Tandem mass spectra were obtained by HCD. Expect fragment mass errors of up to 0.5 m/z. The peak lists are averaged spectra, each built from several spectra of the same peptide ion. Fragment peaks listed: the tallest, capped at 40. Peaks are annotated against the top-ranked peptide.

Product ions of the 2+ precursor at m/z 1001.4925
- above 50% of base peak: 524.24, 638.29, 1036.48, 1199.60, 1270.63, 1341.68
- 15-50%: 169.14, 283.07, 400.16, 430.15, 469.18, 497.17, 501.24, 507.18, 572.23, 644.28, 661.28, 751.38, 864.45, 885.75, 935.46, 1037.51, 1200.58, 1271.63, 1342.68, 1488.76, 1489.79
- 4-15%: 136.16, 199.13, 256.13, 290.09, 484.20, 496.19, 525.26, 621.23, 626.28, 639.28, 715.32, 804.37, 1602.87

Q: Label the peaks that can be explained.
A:
* 290.09 = y2 +DR
* 524.24 = y4 +PH
* 638.29 = y5 +N
* 751.38 = y6 +L
* 864.45 = y7 +L
* 935.46 = y8 +A
* 1036.48 = y9 +T
* 1199.60 = y10 +Y
* 1270.63 = y11 +A
* 1341.68 = y12 +A
* 1488.76 = y13 +F
* 1602.87 = y14 +N
* 885.75 = y16 2+ +PA
* 400.16 = b5
* 661.28 = b7 +NF
* 507.18 = y4-NH3
* 621.23 = y5-NH3
* 496.19 = b6-H2O
* 497.17 = b6-NH3
* 644.28 = b7-NH3
* 715.32 = b8-NH3
* 136.16 = Imm-Y
* 525.26 = y4 M+1
* 639.28 = y5 M+1
* 1037.51 = y9 M+1
* 1200.58 = y10 M+1
* 1271.63 = y11 M+1
* 1342.68 = y12 M+1
* 1489.79 = y13 M+1

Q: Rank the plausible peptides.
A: {"SGSPANFAAYTALLNPHDR": "near certain"}

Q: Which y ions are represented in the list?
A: y2, y4, y5, y6, y7, y8, y9, y10, y11, y12, y13, y14 and y16.

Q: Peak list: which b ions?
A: b5 and b7.

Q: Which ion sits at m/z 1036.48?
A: The identity of the m/z 1036.48 peak is y9: the last 9 residues (TALLNPHDR), charge 1+.